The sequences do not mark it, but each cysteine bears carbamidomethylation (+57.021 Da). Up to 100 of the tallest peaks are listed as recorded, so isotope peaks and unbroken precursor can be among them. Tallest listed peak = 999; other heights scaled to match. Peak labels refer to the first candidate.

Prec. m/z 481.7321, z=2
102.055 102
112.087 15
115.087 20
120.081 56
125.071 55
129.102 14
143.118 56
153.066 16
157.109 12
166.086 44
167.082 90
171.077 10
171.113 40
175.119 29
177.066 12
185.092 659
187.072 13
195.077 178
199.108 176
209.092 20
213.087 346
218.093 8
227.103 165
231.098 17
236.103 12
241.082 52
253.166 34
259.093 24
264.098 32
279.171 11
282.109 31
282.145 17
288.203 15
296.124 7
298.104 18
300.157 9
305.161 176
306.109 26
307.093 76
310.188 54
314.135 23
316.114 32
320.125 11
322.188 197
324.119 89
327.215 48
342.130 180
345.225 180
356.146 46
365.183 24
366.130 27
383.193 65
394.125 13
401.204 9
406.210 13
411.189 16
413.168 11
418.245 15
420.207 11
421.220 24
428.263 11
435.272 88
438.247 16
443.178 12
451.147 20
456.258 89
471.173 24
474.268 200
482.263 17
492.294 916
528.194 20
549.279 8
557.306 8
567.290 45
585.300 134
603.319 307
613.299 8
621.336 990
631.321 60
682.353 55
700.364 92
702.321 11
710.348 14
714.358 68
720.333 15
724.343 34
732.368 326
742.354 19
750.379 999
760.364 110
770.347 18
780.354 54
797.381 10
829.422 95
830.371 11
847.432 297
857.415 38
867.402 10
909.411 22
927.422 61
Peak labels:
- 166.086: y1+
- 322.188: y2+
- 435.272: y3+
- 492.294: y4+
- 621.336: y5+
- 750.379: y6+
- 847.432: y7+
- 213.087: b2+
- 342.130: b3+
- 471.173: b4+
- 528.194: b5+
- 797.381: b7+
- 305.161: y2-NH3+
- 418.245: y3-NH3+
- 732.368: y6-H2O+
- 829.422: y7-H2O+
- 195.077: b2-H2O+
- 324.119: b3-H2O+
- 780.354: b7-NH3+
- 185.092: a2+
- 314.135: a3+
- 443.178: a4+
- 143.118: int. GI-CO
- 171.113: int. GI
- 187.072: int. EG
- 199.108: int. PE-CO
- 209.092: int. PE-H2O
- 227.103: int. PE
- 231.098: int. EE-CO
- 241.082: int. EE-H2O
- 259.093: int. EE
- 282.145: int. EGI-H2O
- 298.104: int. EEG-H2O
- 300.157: int. EGI
- 316.114: int. EEG
- 327.215: int. GIR
- 356.146: int. PEE
- 413.168: int. PEEG
- 456.258: int. EGIR
- 682.353: int. PEEGIR
- 102.055: immonium E
- 112.087: immonium R-NH3
- 120.081: immonium F
Peptide: DPEEGIRF
Posterior probability: 0.99
Theoretical neutral mass: 961.4505 Da; Explained intensity: 75%; Cleavages seen: 7 of 7; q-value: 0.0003

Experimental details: Material from Caenorhabditis elegans was analysed. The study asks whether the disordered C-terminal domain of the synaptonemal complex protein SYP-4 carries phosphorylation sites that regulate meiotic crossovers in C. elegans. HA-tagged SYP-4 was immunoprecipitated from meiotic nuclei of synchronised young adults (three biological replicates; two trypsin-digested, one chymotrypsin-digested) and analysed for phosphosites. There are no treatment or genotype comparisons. Recorded for this sample: strain: syp-4::ha(ie29); gfp::cosa-1(meIs8); genotype: HA-tagged SYP-4, GFP-tagged COSA-1; material: meiotic nuclei from germline; time: young adult (48 hours after L1); medium: peptone-enriched nematode growth medium with E. coli OP50; treatment: bait: anti-HA antibody (SYP-4::HA); extract: anti-HA immunoprecipitation, in-gel digestion. Digestion: chymotrypsin.